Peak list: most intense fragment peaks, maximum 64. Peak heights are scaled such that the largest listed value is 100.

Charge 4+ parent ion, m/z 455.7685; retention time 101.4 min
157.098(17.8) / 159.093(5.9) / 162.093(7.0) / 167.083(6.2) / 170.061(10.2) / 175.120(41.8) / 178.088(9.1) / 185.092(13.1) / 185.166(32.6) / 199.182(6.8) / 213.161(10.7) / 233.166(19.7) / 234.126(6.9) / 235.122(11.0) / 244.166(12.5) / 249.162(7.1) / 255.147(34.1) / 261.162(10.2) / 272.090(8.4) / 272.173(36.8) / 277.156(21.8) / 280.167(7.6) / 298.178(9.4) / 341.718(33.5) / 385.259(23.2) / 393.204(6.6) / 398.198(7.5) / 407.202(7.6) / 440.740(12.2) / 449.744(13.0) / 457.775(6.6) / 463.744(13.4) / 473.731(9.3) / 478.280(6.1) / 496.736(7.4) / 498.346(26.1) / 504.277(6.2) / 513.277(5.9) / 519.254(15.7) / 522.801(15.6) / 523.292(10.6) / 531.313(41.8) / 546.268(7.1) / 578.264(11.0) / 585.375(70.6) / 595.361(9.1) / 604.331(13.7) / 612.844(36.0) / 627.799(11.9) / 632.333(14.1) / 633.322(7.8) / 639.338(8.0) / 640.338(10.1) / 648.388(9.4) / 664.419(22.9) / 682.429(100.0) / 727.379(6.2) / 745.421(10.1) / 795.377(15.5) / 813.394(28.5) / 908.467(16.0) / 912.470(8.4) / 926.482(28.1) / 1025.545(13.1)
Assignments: int(PS-CO) 157.098; int(PS-H2O) 167.083; y1 175.120; int(PS) 185.092; int(IV-CO) 185.166; int(IV) 213.161; int(HP) 235.122; int(YI-CO) 249.162; y2-NH3 255.147; y2 272.173; int(YI) 277.156; int(LPS-H2O) 280.167; int(LPS) 298.178; y6 2+ 341.718; y3 385.259; b7-H2O 2+ 398.198; b7 2+ 407.202; b8 2+ 463.744; y4 498.346; b9-H2O 2+ 504.277; b9 2+ 513.277; y5 585.375; y6-H2O 664.419; y6 682.429; b7-H2O 795.377; b7 813.394; b8-H2O 908.467; b8 926.482; b9 1025.545
Best match: EKHPSAYIVLPSLLPR 0.99
Modified residues: none; Formula: C85H138N22O22; Theoretical neutral mass: 1819.0356 Da; Matched intensity: 62%; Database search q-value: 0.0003; Protein: Platelet-activating factor acetylhydrolase alpha subunit-like protein (733103, Q1HQ79); Position in protein: 122-137; Neutral mass: 1819.045 Da

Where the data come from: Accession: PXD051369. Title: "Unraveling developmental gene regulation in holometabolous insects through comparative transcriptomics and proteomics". Origin (species): Bombyx mori. Recorded for this sample: material: whole animal; time: egg, freshly laid (white); stage: egg. The proteins underwent trypsin digestion. Instrument = Orbitrap Exploris 480; fragmentation = HCD.